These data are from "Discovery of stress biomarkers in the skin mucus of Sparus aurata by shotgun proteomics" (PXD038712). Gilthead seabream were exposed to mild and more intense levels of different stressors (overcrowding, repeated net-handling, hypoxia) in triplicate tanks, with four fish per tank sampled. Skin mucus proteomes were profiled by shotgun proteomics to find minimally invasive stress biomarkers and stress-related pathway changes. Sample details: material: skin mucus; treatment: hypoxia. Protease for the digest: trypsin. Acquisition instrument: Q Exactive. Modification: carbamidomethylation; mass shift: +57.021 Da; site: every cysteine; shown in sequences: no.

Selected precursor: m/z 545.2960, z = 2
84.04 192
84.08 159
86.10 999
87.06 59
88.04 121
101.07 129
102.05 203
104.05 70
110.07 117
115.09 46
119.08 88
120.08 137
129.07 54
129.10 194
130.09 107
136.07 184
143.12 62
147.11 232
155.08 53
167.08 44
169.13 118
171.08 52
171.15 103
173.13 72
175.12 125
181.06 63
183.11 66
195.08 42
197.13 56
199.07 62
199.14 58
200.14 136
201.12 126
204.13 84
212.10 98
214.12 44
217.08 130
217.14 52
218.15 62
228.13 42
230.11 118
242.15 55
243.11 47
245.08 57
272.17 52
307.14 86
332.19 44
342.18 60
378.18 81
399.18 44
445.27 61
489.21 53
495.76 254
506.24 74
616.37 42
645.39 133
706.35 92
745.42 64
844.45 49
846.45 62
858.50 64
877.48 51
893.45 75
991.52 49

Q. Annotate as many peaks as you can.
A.
84.04 imm. E-18
84.08 imm. K-17
86.10 imm. L/I
88.04 imm. D
101.07 imm. Q
102.05 a(1)
129.10 y(1)-18
130.09 y(1)-17
147.11 y(1)
199.07 b(2)-18
204.13 y(2)
217.08 b(2)
332.19 y(3)
445.27 y(4)
645.39 y(6)

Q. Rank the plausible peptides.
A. ESDISLLQGK
Reliability: good, 90%

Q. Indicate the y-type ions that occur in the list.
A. y1, y2, y3, y4 and y6.

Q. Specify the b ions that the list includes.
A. b2.

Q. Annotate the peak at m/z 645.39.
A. m/z 645.39 is y(6): the last 6 residues (SLLQGK), charge 1+.

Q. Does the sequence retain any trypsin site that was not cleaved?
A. No site was missed.